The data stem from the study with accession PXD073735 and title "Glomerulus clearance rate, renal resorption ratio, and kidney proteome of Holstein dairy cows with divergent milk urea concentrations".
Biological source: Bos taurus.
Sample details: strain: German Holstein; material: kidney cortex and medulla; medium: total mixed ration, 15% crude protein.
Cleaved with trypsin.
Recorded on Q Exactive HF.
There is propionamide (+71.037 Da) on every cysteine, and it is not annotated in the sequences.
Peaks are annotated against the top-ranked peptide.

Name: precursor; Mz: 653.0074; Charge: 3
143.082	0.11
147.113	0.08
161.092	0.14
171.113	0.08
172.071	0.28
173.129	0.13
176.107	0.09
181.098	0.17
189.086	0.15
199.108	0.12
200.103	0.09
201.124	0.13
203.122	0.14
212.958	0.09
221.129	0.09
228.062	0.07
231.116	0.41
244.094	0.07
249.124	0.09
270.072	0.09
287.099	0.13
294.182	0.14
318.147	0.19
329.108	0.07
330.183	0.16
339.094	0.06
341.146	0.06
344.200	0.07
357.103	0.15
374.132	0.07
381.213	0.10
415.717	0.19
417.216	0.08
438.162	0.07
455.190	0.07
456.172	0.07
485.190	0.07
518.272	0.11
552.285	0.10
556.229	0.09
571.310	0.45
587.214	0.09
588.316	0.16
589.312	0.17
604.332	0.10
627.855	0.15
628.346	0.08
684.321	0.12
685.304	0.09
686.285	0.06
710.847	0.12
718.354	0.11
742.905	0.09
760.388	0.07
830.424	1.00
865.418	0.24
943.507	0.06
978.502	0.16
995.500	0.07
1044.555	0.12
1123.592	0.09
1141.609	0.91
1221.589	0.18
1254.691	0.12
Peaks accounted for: y1 = 147.113, y5 = 604.332, y7 = 830.424, y7 2+ = 415.717, y8 = 943.507, y9 = 1044.555, y10 = 1141.609, y10 2+ = 571.310, y11 = 1254.691, y11 2+ = 627.855, y13 2+ = 742.905, b2 = 172.071, b3 = 287.099, b4 = 374.132, y10-H2O = 1123.592, b3-NH3 = 270.072, b4-NH3 = 357.103, b5-H2O = 455.190, b5-NH3 = 456.172, b6-NH3 = 587.214, b7-H2O = 685.304, b7-NH3 = 686.285, int PT-CO = 171.113, int PT-H2O = 181.098, int PT = 199.108, int VM-CO = 203.122, int VM = 231.116, int SVM = 318.147, int VMV = 330.183, int MVL = 344.200, int SVMV = 417.216, int PEEE = 485.190, int PEEEA = 556.229, int PEEEAK = 684.321
Top hit: NGDSVMVLPTIPEEEAKK - very likely, 90%
Calculated monoisotopic mass: 1955.9874 Da
Bond coverage: 11 of 17
Source protein: Peroxiredoxin-6 (PRDX6, O77834)
Location: 183-200
Neutral mass: 1956.000 Da
Probably mixed in: STFTVAQNELFEAHYAK [z=3] - b2 = 189.086, y3 = 381.213, y4 = 518.272, y5 = 589.312, y6 = 718.354, y7 = 865.418, y8 = 978.502, y10 = 1221.589